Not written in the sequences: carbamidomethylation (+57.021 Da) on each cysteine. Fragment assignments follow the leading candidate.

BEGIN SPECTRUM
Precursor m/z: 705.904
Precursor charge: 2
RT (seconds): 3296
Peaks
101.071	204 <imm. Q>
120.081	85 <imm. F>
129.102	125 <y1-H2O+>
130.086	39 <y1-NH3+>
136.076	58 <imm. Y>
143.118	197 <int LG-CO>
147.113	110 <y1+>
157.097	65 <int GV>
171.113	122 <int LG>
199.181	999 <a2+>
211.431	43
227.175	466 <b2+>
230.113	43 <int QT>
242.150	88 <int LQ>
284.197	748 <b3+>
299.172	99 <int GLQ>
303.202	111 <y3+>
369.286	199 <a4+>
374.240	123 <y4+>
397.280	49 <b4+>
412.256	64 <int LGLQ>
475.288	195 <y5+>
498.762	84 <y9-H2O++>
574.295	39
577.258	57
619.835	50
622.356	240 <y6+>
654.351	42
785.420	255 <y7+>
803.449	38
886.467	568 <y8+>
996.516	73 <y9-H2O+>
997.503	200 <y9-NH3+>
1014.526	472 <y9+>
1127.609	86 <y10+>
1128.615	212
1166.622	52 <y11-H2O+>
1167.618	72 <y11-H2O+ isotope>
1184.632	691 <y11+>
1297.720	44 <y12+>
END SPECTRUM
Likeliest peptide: LLGLQTYFTAGVK (0.99)
Chemical formula: C67H107N15O18 | Calculated monoisotopic mass: 1409.7919 Da | Matched intensity: 94% | Bond coverage: 11 of 12 | Protein: Ribosome-binding ATPase YchF (ychF, Q0K6G9) | Location: 276-288 | Protein's organism: Cupriavidus necator | Neutral mass: 1409.793 Da | Order taken from the database: G11-V12

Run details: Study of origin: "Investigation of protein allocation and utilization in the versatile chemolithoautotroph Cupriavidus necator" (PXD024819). Species: Cupriavidus necator H16. The sample: strain: H16 (DSM 428); genome: GCA_000009285.2; material: whole cells; setting: chemostat steady state; medium: minimal medium, ammonium limitation (fructose carbon source); dilution rate: 0.25 per hour. For digestion, trypsin was used. Fragmentation was carried out by HCD, with Q Exactive HF as the instrument.